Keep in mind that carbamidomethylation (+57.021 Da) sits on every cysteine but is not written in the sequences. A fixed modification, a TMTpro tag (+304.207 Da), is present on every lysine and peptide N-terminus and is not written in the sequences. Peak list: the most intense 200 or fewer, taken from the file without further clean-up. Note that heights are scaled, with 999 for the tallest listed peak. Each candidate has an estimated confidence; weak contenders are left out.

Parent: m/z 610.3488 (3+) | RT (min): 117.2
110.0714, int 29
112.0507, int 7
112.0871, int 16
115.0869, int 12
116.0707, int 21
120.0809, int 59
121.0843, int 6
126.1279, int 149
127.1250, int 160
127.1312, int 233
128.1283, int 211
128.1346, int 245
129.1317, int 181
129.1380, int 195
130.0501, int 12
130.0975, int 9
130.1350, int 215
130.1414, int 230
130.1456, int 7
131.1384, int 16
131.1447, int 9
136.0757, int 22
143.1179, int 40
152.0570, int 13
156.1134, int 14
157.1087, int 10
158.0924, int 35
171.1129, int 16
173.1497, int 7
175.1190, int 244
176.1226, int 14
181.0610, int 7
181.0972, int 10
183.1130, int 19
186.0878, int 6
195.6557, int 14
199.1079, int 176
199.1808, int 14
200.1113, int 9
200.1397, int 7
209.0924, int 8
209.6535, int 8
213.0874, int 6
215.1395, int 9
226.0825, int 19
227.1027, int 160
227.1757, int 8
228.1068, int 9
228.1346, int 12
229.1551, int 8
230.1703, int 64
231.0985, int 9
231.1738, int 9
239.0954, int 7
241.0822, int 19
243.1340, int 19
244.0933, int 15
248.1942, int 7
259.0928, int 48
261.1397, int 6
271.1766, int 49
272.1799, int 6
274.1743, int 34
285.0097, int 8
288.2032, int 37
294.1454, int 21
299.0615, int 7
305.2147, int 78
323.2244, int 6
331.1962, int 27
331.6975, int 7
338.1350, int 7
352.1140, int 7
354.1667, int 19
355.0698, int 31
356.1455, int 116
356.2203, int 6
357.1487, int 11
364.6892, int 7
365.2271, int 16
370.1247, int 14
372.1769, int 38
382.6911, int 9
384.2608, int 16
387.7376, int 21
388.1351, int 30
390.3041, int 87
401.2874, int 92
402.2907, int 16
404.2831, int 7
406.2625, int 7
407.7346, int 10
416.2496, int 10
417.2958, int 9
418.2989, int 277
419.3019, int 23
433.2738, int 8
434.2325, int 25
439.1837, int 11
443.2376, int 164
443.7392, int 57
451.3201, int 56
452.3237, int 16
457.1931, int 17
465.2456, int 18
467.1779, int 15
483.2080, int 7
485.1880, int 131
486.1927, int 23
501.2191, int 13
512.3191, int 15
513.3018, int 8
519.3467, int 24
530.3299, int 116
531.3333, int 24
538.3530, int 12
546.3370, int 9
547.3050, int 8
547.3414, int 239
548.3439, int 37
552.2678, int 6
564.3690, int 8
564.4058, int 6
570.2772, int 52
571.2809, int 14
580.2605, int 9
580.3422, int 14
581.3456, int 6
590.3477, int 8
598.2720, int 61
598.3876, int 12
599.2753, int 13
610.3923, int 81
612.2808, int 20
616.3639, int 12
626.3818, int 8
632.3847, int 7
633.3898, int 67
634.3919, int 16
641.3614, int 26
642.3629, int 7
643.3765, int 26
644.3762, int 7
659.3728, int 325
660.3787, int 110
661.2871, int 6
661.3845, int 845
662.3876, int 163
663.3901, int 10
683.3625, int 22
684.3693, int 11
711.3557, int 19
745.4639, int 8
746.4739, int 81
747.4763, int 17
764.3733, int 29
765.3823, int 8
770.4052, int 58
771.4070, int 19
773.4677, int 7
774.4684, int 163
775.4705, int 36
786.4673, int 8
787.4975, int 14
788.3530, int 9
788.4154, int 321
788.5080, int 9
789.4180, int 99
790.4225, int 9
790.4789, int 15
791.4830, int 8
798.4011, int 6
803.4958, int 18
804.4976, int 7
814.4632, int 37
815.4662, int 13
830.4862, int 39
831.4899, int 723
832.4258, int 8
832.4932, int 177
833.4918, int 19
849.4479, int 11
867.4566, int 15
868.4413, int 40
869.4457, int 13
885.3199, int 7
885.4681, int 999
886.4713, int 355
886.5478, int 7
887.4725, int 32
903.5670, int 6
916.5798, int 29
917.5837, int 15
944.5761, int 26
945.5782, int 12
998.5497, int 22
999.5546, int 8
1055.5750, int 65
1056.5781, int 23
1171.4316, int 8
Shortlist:
1) LENLGIPEEELLR, firm
Mods: only the fixed ones
Formula: C75[13C]7H138N18[15N]2O26
Monoisotopic mass: 1828.0267 Da
Error: -1.1 ppm
Share of listed intensity explained: 88%
Backbone bonds with an ion: 12 of 12
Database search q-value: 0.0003
Residues the ladder does not order: none
Peak annotations: 112.0871 imm(R-NH3); 126.1279 tag reporter; 127.1250 tag reporter; 127.1312 tag reporter; 128.1283 tag reporter; 128.1346 tag reporter; 129.1317 tag reporter; 129.1380 tag reporter; 130.1350 tag reporter; 130.1414 tag reporter; 130.1456 tag reporter; 131.1384 tag reporter; 131.1447 tag reporter; 143.1179 int(LG-CO); 157.1087 y1-H2O+; 158.0924 y1-NH3+; 171.1129 int(LG); 175.1190 y1+; 176.1226 y1+ isotope; 199.1079 int(PE-CO); 199.1808 int(LL-CO); 200.1113 int(PE-CO) isotope; 200.1397 int(NL-CO); 209.0924 int(PE-H2O); 215.1395 int(EL-CO); 226.0825 int(EN-H2O); 227.1027 int(PE); 227.1757 int(LL); 228.1068 int(PE) isotope; 228.1346 int(NL); 231.0985 int(EE-CO); 241.0822 int(EE-H2O); 243.1340 int(EL); 244.0933 int(EN); 259.0928 int(EE); 271.1766 y2-NH3+; 272.1799 y2-NH3+ isotope; 288.2032 y2+; 305.2147 intact tag; 338.1350 int(PEE-H2O); 354.1667 int(EEL-H2O); 356.1455 int(PEE); 356.2203 int(ELL); 357.1487 int(PEE) isotope; 370.1247 int(EEE-H2O); 372.1769 int(EEL); 384.2608 y3-NH3+; 388.1351 int(EEE); 390.3041 a1+; 401.2874 y3+; 402.2907 y3+ isotope; 418.2989 b1+; 419.3019 b1+ isotope; 434.2325 y7-H2O++; 443.2376 y7++; 443.7392 y7++ isotope; 485.1880 int(PEEE); 486.1927 int(PEEE) isotope; 501.2191 int(EEEL); 512.3191 y4-H2O+; 513.3018 y4-NH3+; 519.3467 a2+; 530.3299 y4+; 531.3333 y4+ isotope; 547.3414 b2+; 548.3439 b2+ isotope; 598.2720 int(PEEEL); 599.2753 int(PEEEL) isotope; 633.3898 a3+; 634.3919 a3+ isotope; 641.3614 y5-H2O+; 642.3629 y5-H2O+ isotope; 643.3765 b3-H2O+; 644.3762 b3-H2O+ isotope; 659.3728 y5+; 660.3787 y5+ isotope; 661.3845 b3+; 662.3876 b3+ isotope; 663.3901 b3+ 2nd isotope; 711.3557 int(PEEELL); 746.4739 a4+; 747.4763 a4+ isotope; 770.4052 y6-H2O+; 771.4070 y6-H2O+ isotope; 774.4684 b4+; 775.4705 b4+ isotope; 788.4154 y6+; 789.4180 y6+ isotope; 790.4225 y6+ 2nd isotope; 803.4958 a5+; 804.4976 a5+ isotope; 814.4632 b5-NH3+; 815.4662 b5-NH3+ isotope; 831.4899 b5+; 832.4932 b5+ isotope; 833.4918 b5+ 2nd isotope; 867.4566 y7-H2O+; 868.4413 y7-NH3+; 869.4457 y7-NH3+ isotope; 885.4681 y7+; 886.4713 y7+ isotope; 887.4725 y7+ 2nd isotope; 916.5798 a6+; 917.5837 a6+ isotope; 944.5761 b6+; 945.5782 b6+ isotope; 998.5497 y8+; 999.5546 y8+ isotope; 1055.5750 y9+; 1056.5781 y9+ isotope

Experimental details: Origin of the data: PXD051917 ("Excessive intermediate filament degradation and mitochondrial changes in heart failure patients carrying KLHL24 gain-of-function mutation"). Biological source: Homo sapiens. Proteolysis was carried out with trypsin. These are HCD spectra acquired on Orbitrap Exploris 480.